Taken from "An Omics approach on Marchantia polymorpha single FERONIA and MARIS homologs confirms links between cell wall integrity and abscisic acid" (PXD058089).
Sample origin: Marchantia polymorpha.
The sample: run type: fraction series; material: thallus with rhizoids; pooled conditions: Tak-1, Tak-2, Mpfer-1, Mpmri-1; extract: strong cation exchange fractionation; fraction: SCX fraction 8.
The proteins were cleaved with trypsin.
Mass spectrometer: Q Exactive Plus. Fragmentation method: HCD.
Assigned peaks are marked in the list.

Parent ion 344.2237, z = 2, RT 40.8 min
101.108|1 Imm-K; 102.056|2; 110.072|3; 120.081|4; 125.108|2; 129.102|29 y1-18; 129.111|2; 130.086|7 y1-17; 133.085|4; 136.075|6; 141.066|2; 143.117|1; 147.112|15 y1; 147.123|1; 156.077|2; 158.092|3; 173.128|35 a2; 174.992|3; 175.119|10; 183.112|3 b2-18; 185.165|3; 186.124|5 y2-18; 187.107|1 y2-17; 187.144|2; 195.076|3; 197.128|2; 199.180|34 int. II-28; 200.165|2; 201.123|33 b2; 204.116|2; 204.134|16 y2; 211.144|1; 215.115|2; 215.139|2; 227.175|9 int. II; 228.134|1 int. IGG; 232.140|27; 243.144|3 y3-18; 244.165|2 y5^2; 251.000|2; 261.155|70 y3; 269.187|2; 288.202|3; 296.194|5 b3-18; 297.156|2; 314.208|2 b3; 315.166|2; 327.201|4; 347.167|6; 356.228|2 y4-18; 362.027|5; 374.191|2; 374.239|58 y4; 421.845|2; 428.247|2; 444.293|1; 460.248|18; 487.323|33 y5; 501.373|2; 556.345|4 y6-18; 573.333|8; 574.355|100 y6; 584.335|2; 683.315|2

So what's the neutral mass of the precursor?
That works out to 686.433 Da: (m/z − 1.00728) × 2.

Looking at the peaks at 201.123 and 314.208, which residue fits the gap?
Subtraction gives 113.085, which matches the residue mass of leucine or isoleucine (L/I) (113.084).

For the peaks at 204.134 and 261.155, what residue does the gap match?
A gap of 57.021 fits glycine (G), residue mass 57.021.

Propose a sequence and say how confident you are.
ISIIGGK
Estimated confidence: 0.99

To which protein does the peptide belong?
Trafficking protein particle complex subunit 11 (AXG93_163s1320, A0A176VC64), residues 50 to 56 (other genes whose proteins hold it: 1).